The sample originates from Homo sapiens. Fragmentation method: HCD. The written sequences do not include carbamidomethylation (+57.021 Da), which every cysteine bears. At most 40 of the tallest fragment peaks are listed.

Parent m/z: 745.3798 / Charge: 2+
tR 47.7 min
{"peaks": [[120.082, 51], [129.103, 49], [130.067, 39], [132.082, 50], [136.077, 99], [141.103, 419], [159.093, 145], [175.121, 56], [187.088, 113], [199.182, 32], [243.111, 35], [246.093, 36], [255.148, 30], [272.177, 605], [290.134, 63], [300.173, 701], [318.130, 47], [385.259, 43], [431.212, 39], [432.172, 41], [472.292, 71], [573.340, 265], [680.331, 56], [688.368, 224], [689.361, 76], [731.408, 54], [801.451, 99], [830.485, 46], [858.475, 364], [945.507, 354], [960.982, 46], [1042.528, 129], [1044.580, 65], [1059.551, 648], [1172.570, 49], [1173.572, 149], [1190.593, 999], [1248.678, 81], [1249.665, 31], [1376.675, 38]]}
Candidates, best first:
- IWMNSGLDTSLPR 99%
PTMs: none | Calculated monoisotopic mass: 1488.7395 Da | Explained intensity: 80% | Cleavages seen: 12 of 12 | Observed mass: 1488.745 Da | Residues the ladder does not order: none
Peak identities: 159.093 -> W immonium; 175.121 -> y1; 246.093 -> int MN; 255.148 -> y2-NH3; 272.177 -> y2; 290.134 -> int WM-CO; 300.173 -> b2; 318.130 -> int WM; 385.259 -> y3; 431.212 -> b3; 432.172 -> int WMN; 472.292 -> y4; 573.340 -> y5; 680.331 -> y12-NH3++; 688.368 -> y6; 801.451 -> y7; 858.475 -> y8; 945.507 -> y9; 1042.528 -> y10-NH3; 1059.551 -> y10; 1173.572 -> y11-NH3; 1190.593 -> y11; 1376.675 -> y12